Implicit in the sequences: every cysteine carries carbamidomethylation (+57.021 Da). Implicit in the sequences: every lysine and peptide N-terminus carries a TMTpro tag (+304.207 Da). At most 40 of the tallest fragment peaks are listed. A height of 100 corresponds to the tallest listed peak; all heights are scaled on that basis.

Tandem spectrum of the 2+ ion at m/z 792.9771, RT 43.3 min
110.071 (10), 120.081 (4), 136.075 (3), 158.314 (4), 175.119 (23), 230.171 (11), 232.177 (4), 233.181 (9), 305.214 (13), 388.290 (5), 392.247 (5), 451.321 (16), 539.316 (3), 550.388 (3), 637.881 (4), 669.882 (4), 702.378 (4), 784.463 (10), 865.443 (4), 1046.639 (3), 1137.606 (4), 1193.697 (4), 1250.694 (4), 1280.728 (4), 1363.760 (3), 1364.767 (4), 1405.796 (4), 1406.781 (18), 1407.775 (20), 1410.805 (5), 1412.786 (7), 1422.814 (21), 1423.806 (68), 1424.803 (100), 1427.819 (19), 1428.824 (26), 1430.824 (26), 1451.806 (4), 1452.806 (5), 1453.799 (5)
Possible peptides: {"SFYYKLR": 0.90}
Modified residues: only the fixed ones; Calculated mass: 1583.9321 Da; Mass error: +4.8 ppm; Share of listed intensity explained: 16%; From protein: Fatty acid synthase (FASN, P49327); Location: 2422-2428
Marked peaks:
m/z 120.081: imm(F)
m/z 136.075: imm(Y)
m/z 175.119: y1+
m/z 305.214: cleaved tag
m/z 392.247: b1+
m/z 539.316: b2+
m/z 702.378: b3+
m/z 784.463: p-NH3++
m/z 865.443: b4+
m/z 1046.639: y5+
m/z 1193.697: y6+
m/z 1280.728: b5-NH3+

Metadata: The sample was obtained from Homo sapiens. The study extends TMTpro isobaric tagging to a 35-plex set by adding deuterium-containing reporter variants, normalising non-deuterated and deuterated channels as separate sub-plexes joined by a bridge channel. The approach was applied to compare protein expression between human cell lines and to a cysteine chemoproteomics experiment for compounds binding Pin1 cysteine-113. Experimental condition: material: cells. Cleavage enzyme: trypsin. Tandem mass spectra were obtained by HCD.